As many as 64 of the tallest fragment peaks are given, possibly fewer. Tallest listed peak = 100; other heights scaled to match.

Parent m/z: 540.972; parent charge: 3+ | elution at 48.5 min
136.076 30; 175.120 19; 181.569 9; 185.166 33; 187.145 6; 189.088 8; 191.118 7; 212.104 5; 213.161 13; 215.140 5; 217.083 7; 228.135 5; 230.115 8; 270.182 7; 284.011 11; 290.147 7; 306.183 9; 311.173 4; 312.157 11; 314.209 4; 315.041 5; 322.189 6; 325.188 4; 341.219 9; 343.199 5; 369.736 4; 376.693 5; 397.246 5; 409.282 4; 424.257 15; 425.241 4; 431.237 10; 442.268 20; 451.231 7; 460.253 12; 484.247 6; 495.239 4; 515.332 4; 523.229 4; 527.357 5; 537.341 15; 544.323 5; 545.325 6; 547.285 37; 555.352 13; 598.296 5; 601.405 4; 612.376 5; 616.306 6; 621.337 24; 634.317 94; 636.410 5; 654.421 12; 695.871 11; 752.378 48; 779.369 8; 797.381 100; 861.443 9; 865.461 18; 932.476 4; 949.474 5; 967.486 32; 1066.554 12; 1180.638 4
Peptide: IVQTLVK[Acetyl]YSSK[Acetyl]DR [0.90]
Intensity explained: 69%
Bond coverage: 11 of 12
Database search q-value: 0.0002
Protein: Pumilio homology domain family member 6 (PUF6, Q04373)
Species: Saccharomyces cerevisiae
Measured neutral mass: 1619.894 Da
Peak identities: 797.381 -> y6; 634.317 -> y5; 547.285 -> y4; 185.166 -> a2; 967.486 -> y7; 136.076 -> imm. Y; 442.268 -> b4; 175.120 -> y1; 424.257 -> b4-H2O; 537.341 -> b5-H2O; 555.352 -> b5; 213.161 -> b2; 1066.554 -> y8; 460.253 -> y3; 654.421 -> b6; 695.871 -> y11-H2O(2+); 341.219 -> b3; 779.369 -> y6-H2O; 230.115 -> internal-QT; 290.147 -> y2; 270.182 -> internal-VK[Acetyl]; 484.247 -> y7(2+); 616.306 -> y5-H2O; 187.145 -> internal-TL-CO; 212.104 -> internal-QT-H2O; 228.135 -> internal-VQ; 636.410 -> b6-H2O; 527.357 -> a5; 949.474 -> y7-H2O; 215.140 -> internal-TL; 343.199 -> internal-QTL; 314.209 -> internal-TLV; 325.188 -> internal-QTL-H2O; 425.241 -> b4-NH3

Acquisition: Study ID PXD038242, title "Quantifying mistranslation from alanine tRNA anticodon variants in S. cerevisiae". Organism of origin: Saccharomyces cerevisiae. The peptides come from proteins digested with trypsin. Acquired on Orbitrap Eclipse with HCD.